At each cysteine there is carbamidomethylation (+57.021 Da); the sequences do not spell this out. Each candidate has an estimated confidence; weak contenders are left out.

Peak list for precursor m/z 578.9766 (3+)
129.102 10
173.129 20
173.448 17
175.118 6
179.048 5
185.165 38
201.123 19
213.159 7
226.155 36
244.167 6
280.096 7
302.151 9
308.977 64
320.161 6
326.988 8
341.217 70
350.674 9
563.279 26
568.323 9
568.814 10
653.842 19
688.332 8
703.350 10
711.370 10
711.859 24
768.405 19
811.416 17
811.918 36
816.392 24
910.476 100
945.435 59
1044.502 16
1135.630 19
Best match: LSLDGNPKPIHGTTER
Est. probability: 99%
Lower-ranked matches: -
PTMs: none
Error: +1.1 ppm
Matched intensity: 34%
From protein: SPATS2-like protein (SPATS2L, Q9NUQ6)
Neutral mass: 1733.908 Da
Residues whose order the peaks leave open: G5-N6, P7-K8, P9-I10, G12-E15
Peak assignments: {"175.118": "y(1)", "563.279": "y(5)", "350.674": "y(6)^2", "910.476": "y(8)", "1135.630": "y(10)", "568.323": "y(10)^2", "653.842": "y(12)^2", "711.370": "y(13)^2", "811.416": "y(15)^2", "201.123": "b(2)", "173.129": "a(2)"}

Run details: Sample from Homo sapiens. Conditions of this sample: strain: HepG2; material: cell lysate; extract: anti-Flag pull-down; time: 24 h after adenovirus. The peptides come from proteins digested with trypsin. MS/MS on Orbitrap Fusion, fragmentation by HCD.